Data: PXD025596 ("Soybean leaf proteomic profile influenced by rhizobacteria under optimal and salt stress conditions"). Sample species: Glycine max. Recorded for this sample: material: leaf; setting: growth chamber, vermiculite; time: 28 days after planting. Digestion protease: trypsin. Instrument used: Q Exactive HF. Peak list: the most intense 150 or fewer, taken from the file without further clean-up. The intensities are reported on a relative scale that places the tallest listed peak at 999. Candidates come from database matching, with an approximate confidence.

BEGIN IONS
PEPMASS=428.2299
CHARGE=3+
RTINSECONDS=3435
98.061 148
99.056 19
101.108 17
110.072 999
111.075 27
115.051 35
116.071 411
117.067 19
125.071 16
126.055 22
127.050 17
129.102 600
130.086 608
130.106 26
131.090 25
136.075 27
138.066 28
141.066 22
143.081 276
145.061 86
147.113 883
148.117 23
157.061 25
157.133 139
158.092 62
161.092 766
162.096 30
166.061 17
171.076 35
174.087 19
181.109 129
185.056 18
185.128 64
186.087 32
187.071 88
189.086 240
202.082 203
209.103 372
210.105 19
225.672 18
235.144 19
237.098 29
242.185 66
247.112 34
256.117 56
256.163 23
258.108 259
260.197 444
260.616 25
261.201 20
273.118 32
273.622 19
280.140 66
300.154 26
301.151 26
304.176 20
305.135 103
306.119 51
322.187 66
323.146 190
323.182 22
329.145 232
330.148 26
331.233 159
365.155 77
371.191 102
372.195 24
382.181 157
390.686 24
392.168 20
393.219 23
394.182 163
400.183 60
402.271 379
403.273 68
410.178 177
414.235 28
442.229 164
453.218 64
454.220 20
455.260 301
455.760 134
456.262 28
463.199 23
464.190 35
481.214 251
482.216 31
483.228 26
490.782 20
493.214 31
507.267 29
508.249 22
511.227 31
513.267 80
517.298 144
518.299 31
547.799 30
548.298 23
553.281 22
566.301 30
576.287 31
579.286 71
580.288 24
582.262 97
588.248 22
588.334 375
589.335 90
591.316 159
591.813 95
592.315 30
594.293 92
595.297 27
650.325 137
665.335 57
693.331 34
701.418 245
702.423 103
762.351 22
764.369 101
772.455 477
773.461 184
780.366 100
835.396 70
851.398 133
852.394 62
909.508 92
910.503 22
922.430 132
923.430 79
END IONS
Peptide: TSNAHAIADAALK
Est. probability: 99%
Molecular formula: C54H91N17O19 | Explained intensity: 75% | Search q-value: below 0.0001 | Order taken from the database: none
Fragment ions: immonium K = 101.108; immonium H = 110.072; immonium H isotope = 111.075; y1-H2O+ = 129.102; y1-NH3+ = 130.086; y1-H2O+ isotope = 130.106; y1-NH3+ isotope = 131.090; int(AA) = 143.081; y1+ = 147.113; y1+ isotope = 148.117; int(AI-CO) = 157.133; int(NA-CO) = 158.092; a2+ = 161.092; a2+ isotope = 162.096; b2-H2O+ = 171.076; int(SN-CO) = 174.087; int(AH-CO) = 181.109; int(AI) = 185.128; int(NA) = 186.087; int(AD) = 187.071; b2+ = 189.086; int(SN) = 202.082; int(AH) = 209.103; int(AH) isotope = 210.105; y2-H2O+ = 242.185; b5-H2O++ = 247.112; b5++ = 256.117; int(AIA) = 256.163; int(ADA) = 258.108; y2+ = 260.197; y2+ isotope = 261.201; int(SNA) = 273.118; int(AHA) = 280.140; int(IAD) = 300.154; int(HAI) = 322.187; int(NAH) = 323.146; int(ADAA) = 329.145; int(ADAA) isotope = 330.148; y3+ = 331.233; int(AIAD) = 371.191; int(AIAD) isotope = 372.195; int(NAHA) = 394.182; y4+ = 402.271; y4+ isotope = 403.273; int(SNAH) = 410.178; y9++ = 455.260; y9++ isotope = 455.760; y9++ 2nd isotope = 456.262; a5+ = 483.228; y10++ = 490.782; b5-H2O+ = 493.214; b5+ = 511.227; y5+ = 517.298; y5+ isotope = 518.299; y11++ = 547.799; y11++ isotope = 548.298; b6+ = 582.262; y6+ = 588.334; y6+ isotope = 589.335; y12++ = 591.316; y12++ isotope = 591.813; y12++ 2nd isotope = 592.315; y7+ = 701.418; y7+ isotope = 702.423; y8+ = 772.455; y8+ isotope = 773.461; y9+ = 909.508